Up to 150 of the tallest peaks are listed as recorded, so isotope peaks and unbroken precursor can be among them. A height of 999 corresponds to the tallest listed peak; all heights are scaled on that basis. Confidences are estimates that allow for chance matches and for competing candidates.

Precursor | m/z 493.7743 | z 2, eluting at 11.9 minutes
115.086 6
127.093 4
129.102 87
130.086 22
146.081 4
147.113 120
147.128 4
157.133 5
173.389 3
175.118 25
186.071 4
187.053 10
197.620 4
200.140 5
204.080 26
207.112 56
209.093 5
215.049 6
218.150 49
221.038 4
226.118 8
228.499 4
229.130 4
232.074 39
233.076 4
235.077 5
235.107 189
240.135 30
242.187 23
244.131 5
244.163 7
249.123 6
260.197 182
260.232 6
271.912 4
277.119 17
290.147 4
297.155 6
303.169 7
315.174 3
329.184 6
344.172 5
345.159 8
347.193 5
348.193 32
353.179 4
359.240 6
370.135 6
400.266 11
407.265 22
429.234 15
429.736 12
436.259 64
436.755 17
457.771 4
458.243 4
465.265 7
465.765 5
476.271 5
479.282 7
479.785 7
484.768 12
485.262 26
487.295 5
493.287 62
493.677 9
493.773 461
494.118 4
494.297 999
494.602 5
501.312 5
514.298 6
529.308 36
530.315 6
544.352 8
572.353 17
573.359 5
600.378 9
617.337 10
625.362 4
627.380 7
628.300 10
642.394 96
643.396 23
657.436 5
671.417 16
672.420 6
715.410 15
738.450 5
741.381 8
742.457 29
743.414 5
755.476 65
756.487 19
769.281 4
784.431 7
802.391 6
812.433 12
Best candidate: DRDLQIAR
Confidence: 0.90
Not ruled out: none
Elemental formula: C40H71N15O14; Species: Akkermansia muciniphila; Order not fixed by the main ion series: none
Annotated peaks:
y1: 175.118
y2-NH3: 229.130
y3: 359.240
b3-NH3: 370.135
y7(2+): 436.259
precursor-H2O(2+): 484.768
precursor-NH3(2+): 485.262
y4: 487.295
precursor(2+): 493.773
y5: 600.378
b5: 628.300
y6: 715.410
b6: 741.381
a7: 784.431
b7: 812.433

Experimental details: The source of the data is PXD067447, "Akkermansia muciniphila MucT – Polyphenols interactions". The sample was taken from Akkermansia muciniphila ATCC BAA-835. Cell pellets lysed by sonication in Tris buffer, proteins reduced, alkylated and trypsin digested; peptides analysed by nanoLC-MS/MS on an nLC1000 with an Orbitrap Exploris 480. Recorded for this sample: strain: MucT (ATCC BAA-835); material: cells; medium: basal medium; treatment: vehicle control; time: 12 h. Digestion enzyme: trypsin. Data were collected with HCD fragmentation on Orbitrap Exploris 480.